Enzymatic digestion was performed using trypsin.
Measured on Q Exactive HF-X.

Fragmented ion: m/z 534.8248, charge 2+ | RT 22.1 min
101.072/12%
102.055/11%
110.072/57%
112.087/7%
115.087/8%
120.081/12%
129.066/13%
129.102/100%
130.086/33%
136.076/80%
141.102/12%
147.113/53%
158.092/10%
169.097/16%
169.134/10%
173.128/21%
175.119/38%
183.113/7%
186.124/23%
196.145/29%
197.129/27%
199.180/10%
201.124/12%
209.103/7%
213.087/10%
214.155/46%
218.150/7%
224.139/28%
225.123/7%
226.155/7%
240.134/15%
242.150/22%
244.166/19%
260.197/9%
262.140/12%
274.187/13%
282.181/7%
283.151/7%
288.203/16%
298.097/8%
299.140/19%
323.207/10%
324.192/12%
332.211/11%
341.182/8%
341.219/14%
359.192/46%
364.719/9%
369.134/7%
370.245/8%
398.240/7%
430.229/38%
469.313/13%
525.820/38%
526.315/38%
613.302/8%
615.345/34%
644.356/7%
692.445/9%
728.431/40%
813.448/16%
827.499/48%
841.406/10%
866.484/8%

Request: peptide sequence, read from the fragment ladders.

The neutral mass of the precursor (m/z 534.8248, 2+) is 1067.635 Da.

y series | from C-terminus | start H2O + H+ (19.018):
y1 147.113: +128.095 = K
y2 262.140: +115.027 = D
y3 359.192: +97.052 = P
y4 430.229: +71.037 = A
y5 615.345: +185.116 = K(+57.02)
y6 728.431: +113.086 = L/I
y7 827.499: +99.068 = V
Difference between MH+ and the last y ion: 241.14 = perhaps L/I + Q (order unknown)

In the b series, reading runs from the N-terminus and begins at a proton (1.007):
b2 242.150: +241.143 = perhaps L/I + Q (order unknown)
b3 341.219: +99.069 = V

Reading, N- to C-terminus: [241.143]VLK(+57.02)APDK (unresolved stretches are given as masses). L is written for L/I.

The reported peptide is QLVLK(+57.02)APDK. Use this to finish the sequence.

The gap of 241.143 is QL, calculated 241.143.
Peptide mass: 1067.634 Da (calculated).

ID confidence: very likely, 90%
What each peak is: {"a1+": 101.072, "y1-H2O+": 129.102, "y1-NH3+": 130.086, "internal-AP-CO": 141.102, "y1+": 147.113, "internal-AP": 169.097, "internal-PD": 213.087, "a2+": 214.155, "b2-H2O+": 224.139, "b2-NH3+": 225.123, "b2+": 242.150, "y2+": 262.140, "b3-H2O+": 323.207, "b3-NH3+": 324.192, "y3-H2O+": 341.182, "b3+": 341.219, "y3+": 359.192, "y6++": 364.719, "internal-LK(+57.02)A": 370.245, "y4+": 430.229, "internal-VLK(+57.02)A": 469.313, "prec-H2O++": 525.820, "prec-NH3++": 526.315, "y5+": 615.345, "b6-H2O+": 692.445, "y6+": 728.431, "y7+": 827.499}